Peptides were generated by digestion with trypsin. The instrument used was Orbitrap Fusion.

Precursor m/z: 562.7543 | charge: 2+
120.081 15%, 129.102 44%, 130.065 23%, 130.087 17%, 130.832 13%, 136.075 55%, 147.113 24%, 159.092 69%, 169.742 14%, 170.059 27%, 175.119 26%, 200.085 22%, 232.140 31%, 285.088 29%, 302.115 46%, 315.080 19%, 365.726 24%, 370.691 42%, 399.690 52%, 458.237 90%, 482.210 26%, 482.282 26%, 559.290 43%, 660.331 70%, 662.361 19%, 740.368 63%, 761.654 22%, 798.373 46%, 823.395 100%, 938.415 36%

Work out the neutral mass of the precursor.
1123.494 Da [(m/z − 1.00728) × 2].

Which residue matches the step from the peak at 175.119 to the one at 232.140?
Spacing 57.021 -> glycine (G), residue mass 57.021.

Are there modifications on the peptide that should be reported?
No modifications to list.

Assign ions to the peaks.
y1 +R 175.119
y2 +G 232.140
y4 +PE 458.237
y5 +T 559.290
y6 +T 660.331
y7 +Y 823.395
y8 +D 938.415
b2 +WD 302.115
immonium Y 136.075
immonium W 159.092

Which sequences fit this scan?
WDYTTPEGR
Reliability: 99%

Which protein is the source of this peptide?
Gag-Pol polyprotein (Mela, P70355), residues 318 to 326 (not unique: other genes encoding it, 2).

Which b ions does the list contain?
b2.

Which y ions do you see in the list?
y1, y2, y4, y5, y6, y7 and y8.

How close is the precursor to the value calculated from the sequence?
Compared with the calculated m/z (562.7540), the error amounts to +0.5 ppm.